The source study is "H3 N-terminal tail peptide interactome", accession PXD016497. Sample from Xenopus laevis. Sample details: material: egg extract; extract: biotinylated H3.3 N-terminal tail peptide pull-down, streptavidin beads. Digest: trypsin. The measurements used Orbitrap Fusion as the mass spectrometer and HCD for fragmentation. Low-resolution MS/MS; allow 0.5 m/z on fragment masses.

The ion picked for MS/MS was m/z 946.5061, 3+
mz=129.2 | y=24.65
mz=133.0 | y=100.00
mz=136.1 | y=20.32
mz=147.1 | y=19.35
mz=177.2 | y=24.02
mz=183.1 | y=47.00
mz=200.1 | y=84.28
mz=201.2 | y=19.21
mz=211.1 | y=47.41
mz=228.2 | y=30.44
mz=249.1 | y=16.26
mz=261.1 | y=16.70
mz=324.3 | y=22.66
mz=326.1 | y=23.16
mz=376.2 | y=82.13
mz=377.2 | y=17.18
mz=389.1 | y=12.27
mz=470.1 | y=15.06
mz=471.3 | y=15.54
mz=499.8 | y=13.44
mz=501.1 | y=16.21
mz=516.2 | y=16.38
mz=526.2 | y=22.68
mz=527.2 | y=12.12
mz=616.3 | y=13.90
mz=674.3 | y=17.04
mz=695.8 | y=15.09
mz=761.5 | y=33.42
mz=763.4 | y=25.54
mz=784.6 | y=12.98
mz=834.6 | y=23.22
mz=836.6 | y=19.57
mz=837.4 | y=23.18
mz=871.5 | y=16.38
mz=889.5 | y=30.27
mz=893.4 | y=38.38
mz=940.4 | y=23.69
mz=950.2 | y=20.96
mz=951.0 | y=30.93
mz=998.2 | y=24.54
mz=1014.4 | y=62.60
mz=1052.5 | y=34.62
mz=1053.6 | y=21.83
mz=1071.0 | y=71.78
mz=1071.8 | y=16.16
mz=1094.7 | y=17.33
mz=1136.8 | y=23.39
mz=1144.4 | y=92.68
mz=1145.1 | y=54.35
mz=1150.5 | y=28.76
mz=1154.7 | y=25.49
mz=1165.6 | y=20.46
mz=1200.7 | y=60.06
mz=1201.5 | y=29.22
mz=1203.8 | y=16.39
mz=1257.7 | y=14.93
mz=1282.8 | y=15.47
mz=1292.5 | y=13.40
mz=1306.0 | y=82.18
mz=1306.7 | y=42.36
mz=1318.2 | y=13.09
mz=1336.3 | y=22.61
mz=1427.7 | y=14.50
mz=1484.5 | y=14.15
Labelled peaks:
147.1: y1
516.2: y6
1136.8: y11
836.6: y16++
893.4: y17++
950.2: y18++
1014.4: y19++
1071.0: y20++
1144.4: y21++
763.4: y21+++
1200.7: y22++
1306.0: y24++
228.2: b2
129.2: y1-H2O
211.1: b2-NH3
1306.7: b12-H2O
200.1: a2 or y2-H2O
136.1: imm Y
Match: NIPLIFLQNITGFMVGRDYEAGGIAK
Match confidence: 0.90
Modified residues: none; Bond coverage: 11 of 25; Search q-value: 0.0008; Residues whose order the peaks leave open: N1-I2, P3-L4, T11-V15, G16-E20, A21-A25